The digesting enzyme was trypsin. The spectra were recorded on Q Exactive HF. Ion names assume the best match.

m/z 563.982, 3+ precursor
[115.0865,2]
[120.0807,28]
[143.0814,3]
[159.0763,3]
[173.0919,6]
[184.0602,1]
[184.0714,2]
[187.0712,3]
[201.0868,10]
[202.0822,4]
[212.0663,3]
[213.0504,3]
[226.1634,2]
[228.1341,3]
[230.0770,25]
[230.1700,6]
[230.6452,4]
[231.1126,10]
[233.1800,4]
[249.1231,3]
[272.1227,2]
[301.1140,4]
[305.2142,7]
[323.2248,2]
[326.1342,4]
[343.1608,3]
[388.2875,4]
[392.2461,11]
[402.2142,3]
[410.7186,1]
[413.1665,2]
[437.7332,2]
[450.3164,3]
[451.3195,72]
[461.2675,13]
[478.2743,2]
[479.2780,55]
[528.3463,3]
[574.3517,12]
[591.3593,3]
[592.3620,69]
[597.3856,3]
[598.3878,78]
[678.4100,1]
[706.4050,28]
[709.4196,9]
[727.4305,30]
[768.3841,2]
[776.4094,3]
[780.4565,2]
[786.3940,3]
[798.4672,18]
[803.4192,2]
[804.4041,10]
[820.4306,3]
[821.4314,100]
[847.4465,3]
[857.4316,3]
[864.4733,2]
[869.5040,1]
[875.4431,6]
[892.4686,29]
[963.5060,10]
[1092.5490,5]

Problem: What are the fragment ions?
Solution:
int(AA-CO)	115.0865
F immonium	120.0807
int(AA)	143.0814
int(DA-CO)	159.0763
int(AE-CO)	173.0919
int(DA)	187.0712
int(AE)	201.0868
int(ND-CO)	202.0822
y1++	226.1634
int(IN)	228.1341
int(ND)	230.0770
int(AAE)	272.1227
int(NDA)	301.1140
cleaved tag	305.2142
int(IND)	343.1608
b1	392.2461
y1	451.3195
b2-H2O	461.2675
b2	479.2780
b3-H2O	574.3517
b3	592.3620
y2	598.3878
a4	678.4100
b4	706.4050
y3-H2O	709.4196
y3	727.4305
y4-H2O	780.4565
y4	798.4672
b5-H2O	803.4192
b5-NH3	804.4041
b5	821.4314
a6	864.4733
y5	869.5040
b6-NH3	875.4431
b6	892.4686
b7	963.5060
b8	1092.5490

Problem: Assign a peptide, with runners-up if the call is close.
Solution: (tmtpro)-SSINDAAEFK(tmtpro) (firm)

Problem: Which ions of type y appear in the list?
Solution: y1, y2, y3, y4 and y5.

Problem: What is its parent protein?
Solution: Unconventional myosin-Id (Myo1d, Q63357), residues 239 to 248.